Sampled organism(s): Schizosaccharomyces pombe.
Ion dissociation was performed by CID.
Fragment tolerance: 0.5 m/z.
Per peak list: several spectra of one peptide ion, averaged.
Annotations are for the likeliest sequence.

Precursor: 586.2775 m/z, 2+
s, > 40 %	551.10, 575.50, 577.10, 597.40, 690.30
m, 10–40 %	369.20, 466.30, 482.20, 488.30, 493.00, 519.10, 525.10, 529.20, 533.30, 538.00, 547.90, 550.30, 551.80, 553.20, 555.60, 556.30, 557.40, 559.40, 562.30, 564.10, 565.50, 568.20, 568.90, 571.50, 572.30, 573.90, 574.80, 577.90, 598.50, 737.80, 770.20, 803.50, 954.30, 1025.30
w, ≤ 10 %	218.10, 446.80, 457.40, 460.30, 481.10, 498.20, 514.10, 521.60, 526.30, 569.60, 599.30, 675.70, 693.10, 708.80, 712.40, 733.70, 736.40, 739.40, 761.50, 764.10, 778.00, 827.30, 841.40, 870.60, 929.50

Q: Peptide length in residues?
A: 10 residues long.

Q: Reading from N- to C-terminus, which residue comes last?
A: Lysine (K)

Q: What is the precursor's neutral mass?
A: The m/z less the proton mass (1.00728), all multiplied by 2, is 1170.540 Da.

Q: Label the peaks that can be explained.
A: 218.10 y2, 369.20 b3, 460.30 y4, 466.30 y8^2, 482.20 b4, 575.50 y5, 577.10 precursor-H2O^2, 597.40 b5, 598.50 b5 13C, 690.30 y6, 712.40 b6, 803.50 y7, 841.40 b7, 954.30 b8, 1025.30 b9

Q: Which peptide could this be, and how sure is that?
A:
- Q(-17.03)EQLDDEIAK: 99%

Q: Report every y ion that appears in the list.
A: y2, y4, y5, y6, y7 and y8.

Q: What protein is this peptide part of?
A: Vacuolar import and degradation protein 27 (vid27, Q1MTR3), residues 194 to 203.

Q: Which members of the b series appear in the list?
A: b3, b4, b5, b6, b7, b8 and b9.